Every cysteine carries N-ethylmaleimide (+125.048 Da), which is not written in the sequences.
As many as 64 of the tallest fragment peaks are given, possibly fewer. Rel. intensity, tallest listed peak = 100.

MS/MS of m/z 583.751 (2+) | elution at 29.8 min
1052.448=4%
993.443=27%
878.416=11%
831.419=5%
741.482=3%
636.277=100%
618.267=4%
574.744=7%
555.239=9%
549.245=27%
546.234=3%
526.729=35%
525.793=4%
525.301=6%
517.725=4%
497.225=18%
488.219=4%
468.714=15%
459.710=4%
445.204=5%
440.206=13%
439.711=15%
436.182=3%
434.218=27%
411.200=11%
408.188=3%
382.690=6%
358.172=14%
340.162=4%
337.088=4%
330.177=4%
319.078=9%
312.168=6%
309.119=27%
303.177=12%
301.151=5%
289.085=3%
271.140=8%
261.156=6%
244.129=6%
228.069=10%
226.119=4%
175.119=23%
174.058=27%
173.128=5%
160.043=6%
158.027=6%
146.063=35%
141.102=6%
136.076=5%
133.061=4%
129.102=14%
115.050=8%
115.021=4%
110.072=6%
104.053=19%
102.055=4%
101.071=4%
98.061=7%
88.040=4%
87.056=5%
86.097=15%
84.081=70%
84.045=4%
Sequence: [+42.0106]-MDK[+114.0429]SDMQR
P(correct): 99%
PTMs: acetylation on the N-terminus and a diglycine remnant of ubiquitin on K3; Monoisotopic mass: 1165.4856 Da; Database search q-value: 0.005; Precursor neutral mass: 1165.487 Da; Order not fixed by the main ion series: none
What each peak is: {"636.277": "y(5)", "146.063": "a(1)", "174.058": "b(1)", "549.245": "y(4)", "434.218": "y(3)", "993.443": "y(7)", "175.119": "y(1)", "104.053": "immonium M", "497.225": "y(7)++", "439.711": "y(6)++", "358.172": "int DK[+114.0429]", "303.177": "y(2)", "878.416": "y(6)", "574.744": "prec-H2O++", "312.168": "int K[+114.0429]S-H2O", "445.204": "int DK[+114.0429]S", "84.045": "immonium Q-NH3", "488.219": "y(7)-H2O++", "101.071": "immonium Q", "88.040": "immonium D", "330.177": "int K[+114.0429]S", "289.085": "b(2)"}

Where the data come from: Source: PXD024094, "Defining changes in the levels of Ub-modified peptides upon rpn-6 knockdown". The sample analysed here came from Caenorhabditis elegans. Study of how proteasome loss changes ubiquitinated peptides in young adult Caenorhabditis elegans. Day-5 adult worms were fed control vector RNAi or rpn-6 RNAi, and diGly-modified peptides were enriched and quantified label-free. Worms lysed in urea, trypsin digested, diGly (K-ε-GG) antibody enrichment of Ub-peptides, C18 StageTip cleanup, label-free LC-MS/MS on Q Exactive Plus. The sample: material: whole worms; genotype: wild type; time: day 5 of adulthood; extract: diGly (K-ε-GG) peptide enrichment; treatment: rpn-6 RNAi. For digestion, trypsin was used. Spectra were acquired by HCD fragmentation.